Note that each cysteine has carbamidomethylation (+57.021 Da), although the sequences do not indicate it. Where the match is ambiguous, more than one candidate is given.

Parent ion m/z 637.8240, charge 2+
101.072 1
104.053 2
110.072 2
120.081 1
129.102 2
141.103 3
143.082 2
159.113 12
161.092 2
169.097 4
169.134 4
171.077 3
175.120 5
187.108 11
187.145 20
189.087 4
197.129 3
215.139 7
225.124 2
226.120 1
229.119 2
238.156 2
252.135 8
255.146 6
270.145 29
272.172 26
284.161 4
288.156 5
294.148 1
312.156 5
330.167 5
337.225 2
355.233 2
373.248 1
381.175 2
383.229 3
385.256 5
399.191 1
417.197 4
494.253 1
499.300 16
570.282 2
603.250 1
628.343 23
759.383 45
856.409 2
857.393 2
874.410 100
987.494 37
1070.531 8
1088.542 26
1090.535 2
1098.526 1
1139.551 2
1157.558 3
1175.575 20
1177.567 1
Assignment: VSTLDMENLPR (secure, 99%)
Chemical formula: C53H91N15O19S; Precursor error: -0.1 ppm; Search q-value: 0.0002
Peaks accounted for: {"104.053": "imm. M", "159.113": "a2", "161.092": "internal ST-CO", "169.097": "b2-H2O", "171.077": "internal ST-H2O", "175.120": "y1", "187.108": "b2", "187.145": "internal TL-CO", "189.087": "internal ST", "197.129": "internal TL-H2O", "215.139": "internal TL", "229.119": "internal LD", "255.146": "y2-NH3", "270.145": "b3-H2O", "272.172": "y2", "288.156": "b3", "312.156": "internal TLD-H2O", "330.167": "internal TLD", "383.229": "b4-H2O", "385.256": "y3", "417.197": "internal STLD", "494.253": "y8++", "499.300": "y4", "628.343": "y5", "759.383": "y6", "874.410": "y7", "987.494": "y8", "1070.531": "y9-H2O", "1088.542": "y9", "1157.558": "y10-H2O", "1175.575": "y10"}

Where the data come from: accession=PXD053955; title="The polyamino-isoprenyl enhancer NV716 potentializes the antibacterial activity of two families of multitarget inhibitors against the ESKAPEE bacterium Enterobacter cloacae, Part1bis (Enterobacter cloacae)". Species: Enterobacter cloacae. Conditions of this sample: strain: ATCC 23355; material: cell lysate; extract: streptavidin enrichment of click-labelled proteins. Cleavage enzyme: trypsin. Acquisition was done on Q Exactive Plus. Fragment peaks have been charge-reduced to 1+ wherever their charge could be determined.